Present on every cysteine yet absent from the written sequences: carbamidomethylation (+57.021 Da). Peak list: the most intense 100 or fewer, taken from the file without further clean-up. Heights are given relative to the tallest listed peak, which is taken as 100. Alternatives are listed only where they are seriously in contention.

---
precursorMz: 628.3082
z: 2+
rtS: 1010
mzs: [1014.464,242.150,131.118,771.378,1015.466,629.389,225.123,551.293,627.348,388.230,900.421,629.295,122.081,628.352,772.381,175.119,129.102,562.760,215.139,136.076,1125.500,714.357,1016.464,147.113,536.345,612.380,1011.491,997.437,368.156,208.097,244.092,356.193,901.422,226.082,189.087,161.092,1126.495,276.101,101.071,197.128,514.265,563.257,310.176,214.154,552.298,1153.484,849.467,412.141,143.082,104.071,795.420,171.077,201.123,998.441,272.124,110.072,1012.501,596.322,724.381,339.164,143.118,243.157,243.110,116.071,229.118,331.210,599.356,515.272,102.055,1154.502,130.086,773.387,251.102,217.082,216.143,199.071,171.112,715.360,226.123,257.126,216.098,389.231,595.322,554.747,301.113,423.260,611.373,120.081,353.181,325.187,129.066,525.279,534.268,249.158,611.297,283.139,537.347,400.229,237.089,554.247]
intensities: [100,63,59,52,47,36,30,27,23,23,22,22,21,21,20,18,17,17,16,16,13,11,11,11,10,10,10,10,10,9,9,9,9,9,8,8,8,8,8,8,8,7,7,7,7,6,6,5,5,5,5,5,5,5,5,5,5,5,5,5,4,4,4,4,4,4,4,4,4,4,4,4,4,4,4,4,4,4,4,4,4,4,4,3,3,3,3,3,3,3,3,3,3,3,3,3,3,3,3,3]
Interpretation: LQNEGYYGGVR, 0.99
Mods: none
Molecular formula: C55H82N16O18
Calculated monoisotopic mass: 1254.5993 Da
Precursor mass error: +2.0 ppm
Identified fragments:
y9+: 1014.46
b2+: 242.15
y7+: 771.38
y9+ isotope: 1015.47
b2-NH3+: 225.12
y5+: 551.29
y4+: 388.23
y8+: 900.42
y7+ isotope: 772.38
y1+: 175.12
y10-H2O++: 562.76
imm. Y: 136.08
y10-NH3+: 1125.50
y6+: 714.36
y9+ 2nd isotope: 1016.46
y9-NH3+: 997.44
internal NE: 244.09
b3+: 356.19
y8+ isotope: 901.42
internal NE-H2O: 226.08
y10-NH3+ isotope: 1126.50
imm. Q: 101.07
y10-H2O++ isotope: 563.26
a2+: 214.15
y5+ isotope: 552.30
y9-NH3+ isotope: 998.44
b3-NH3+: 339.16
internal QN: 243.11
y3+: 331.21
imm. E: 102.06
y7+ 2nd isotope: 773.39
y6+ isotope: 715.36
internal NE-CO: 216.10
y4+ isotope: 389.23
internal NEG: 301.11
y5-NH3+: 534.27

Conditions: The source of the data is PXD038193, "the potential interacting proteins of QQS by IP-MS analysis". Sample organism: Arabidopsis thaliana. Sample details: material: anthers; time: flower stage 12-15; genotype: wild type; extract: anti-FLAG immunoprecipitation. Digestion: trypsin. Data were collected with HCD fragmentation on LTQ.